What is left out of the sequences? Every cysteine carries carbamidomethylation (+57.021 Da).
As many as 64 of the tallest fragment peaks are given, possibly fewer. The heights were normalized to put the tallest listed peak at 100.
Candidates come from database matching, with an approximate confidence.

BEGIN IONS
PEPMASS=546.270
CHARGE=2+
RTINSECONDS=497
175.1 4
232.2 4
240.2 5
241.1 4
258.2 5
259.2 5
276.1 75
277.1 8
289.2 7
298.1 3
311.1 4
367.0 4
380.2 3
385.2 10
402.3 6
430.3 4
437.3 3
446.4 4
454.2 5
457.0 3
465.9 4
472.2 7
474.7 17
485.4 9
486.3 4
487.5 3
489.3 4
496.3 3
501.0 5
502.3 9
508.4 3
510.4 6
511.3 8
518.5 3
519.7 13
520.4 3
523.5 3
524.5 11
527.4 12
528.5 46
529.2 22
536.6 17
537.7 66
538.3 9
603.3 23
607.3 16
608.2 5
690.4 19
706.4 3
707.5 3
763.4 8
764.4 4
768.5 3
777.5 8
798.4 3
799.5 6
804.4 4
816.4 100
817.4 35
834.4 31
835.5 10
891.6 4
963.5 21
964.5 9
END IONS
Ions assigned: 175.1: y1 +R | 276.1: y2 +T | 607.3: y5 +SED | 706.4: y6 +V | 763.4: y7 +G | 834.4: y8 +A | 963.5: y9 +E | 485.4: b5 | 816.4: b8 +SED | 240.2: b2-H2O | 311.1: b3-H2O | 798.4: b8-H2O | 799.5: b8-NH3 | 537.7: precursor-H2O²⁺ | 608.2: y5 13C | 764.4: y7 13C | 817.4: b8 13C | 835.5: y8 13C | 964.5: y9 13C
Call: KEAGVSEDTR - confident, 99%
Modified residues: none | Calculated mass: 1090.5255 Da | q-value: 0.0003 | Precursor neutral mass: 1090.525 Da | Specificity: one end was not made by the enzyme | Stretches of unproven order: S6-D8

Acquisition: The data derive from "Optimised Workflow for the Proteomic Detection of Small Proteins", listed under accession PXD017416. Material from Bacillus subtilis subsp. subtilis str. 168 was analysed. Sample details: strain: 168 trp+; material: cells (intracellular proteins); extract: Arg-C digest; method: LTQ Orbitrap Elite, CID. The spectra were recorded with CID fragmentation. Fragment masses are of low resolution, good to about 0.5 m/z.